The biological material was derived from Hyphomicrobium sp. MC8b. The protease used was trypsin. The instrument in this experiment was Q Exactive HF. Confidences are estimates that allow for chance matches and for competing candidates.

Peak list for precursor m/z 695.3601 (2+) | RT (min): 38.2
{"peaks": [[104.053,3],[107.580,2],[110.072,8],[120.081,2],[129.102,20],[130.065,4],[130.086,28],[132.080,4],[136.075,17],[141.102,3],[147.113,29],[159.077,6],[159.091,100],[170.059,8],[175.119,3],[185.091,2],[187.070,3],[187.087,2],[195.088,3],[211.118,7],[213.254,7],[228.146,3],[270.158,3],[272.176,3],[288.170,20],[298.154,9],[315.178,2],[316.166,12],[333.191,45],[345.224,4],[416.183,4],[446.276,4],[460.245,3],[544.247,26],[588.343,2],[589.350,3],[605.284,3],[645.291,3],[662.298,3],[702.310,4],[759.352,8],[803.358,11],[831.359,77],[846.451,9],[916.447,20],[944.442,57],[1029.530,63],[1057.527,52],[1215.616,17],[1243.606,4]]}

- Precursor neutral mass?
  1388.706 Da, calculated as (m/z − 1.00728) × 2.

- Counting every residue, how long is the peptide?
  It has 12 residues.

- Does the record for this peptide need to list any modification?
  No, there is none to report.

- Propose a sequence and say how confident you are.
  ARNSDTGELLWK (firm)

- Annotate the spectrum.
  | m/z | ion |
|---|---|
| 129.102 | y1-18 |
| 130.086 | y1-17 |
| 147.113 | y1 |
| 159.077 | internal TG |
| 159.091 | immonium W |
| 187.070 | internal GE |
| 211.118 | b2-17 |
| 228.146 | b2 |
| 316.166 | y2-17 |
| 333.191 | y2 |
| 416.183 | b8^2 |
| 446.276 | y3 |
| 544.247 | b5 |
| 645.291 | b6 |
| 702.310 | b7 |
| 803.358 | a8 |
| 831.359 | b8 |
| 916.447 | a9 |
| 944.442 | b9 |
| 1029.530 | a10 |
| 1057.527 | b10 |
| 1215.616 | a11 |
| 1243.606 | b11 |

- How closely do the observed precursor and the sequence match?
  The calculated m/z comes out at 695.3597, for an error of +0.6 ppm.